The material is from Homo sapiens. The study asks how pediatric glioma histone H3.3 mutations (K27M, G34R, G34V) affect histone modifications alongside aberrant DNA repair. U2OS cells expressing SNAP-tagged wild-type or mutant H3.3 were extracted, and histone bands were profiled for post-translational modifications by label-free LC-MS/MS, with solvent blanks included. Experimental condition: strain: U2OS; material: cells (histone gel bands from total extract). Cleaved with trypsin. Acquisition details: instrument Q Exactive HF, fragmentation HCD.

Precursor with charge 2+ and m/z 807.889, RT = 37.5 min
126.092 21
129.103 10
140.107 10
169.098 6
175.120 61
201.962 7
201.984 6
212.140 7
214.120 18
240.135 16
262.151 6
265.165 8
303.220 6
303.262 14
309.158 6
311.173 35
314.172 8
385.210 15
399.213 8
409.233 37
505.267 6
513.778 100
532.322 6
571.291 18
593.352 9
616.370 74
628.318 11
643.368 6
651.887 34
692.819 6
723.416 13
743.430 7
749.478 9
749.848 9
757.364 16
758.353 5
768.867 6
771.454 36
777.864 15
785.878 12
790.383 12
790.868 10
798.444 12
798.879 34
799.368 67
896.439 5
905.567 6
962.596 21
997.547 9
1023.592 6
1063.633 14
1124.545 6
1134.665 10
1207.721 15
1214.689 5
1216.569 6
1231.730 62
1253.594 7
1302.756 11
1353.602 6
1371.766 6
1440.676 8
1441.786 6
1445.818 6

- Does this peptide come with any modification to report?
  No, none to report.

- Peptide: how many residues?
  13 residues.

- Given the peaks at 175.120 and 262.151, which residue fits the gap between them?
  That is a gap of 87.031, so it matches serine (S) (residue mass 87.032).

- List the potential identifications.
  #1 VNMEDLREQTHSR 99%

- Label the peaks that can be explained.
  175.120 is y1; 214.120 is b2; 262.151 is y2; 399.213 is y3; 505.267 is y8-NH3²⁺; 513.778 is y8²⁺; 571.291 is y9²⁺; 628.318 is y5; 692.819 is y11-NH3²⁺; 749.848 is y12-NH3²⁺; 757.364 is y6; 758.353 is y12²⁺; 798.879 is p-H2O²⁺; 799.368 is p-NH3²⁺; 896.439 is y7-NH3; 1124.545 is y9-NH3; 1216.569 is b10; 1253.594 is y10-NH3; 1440.676 is b12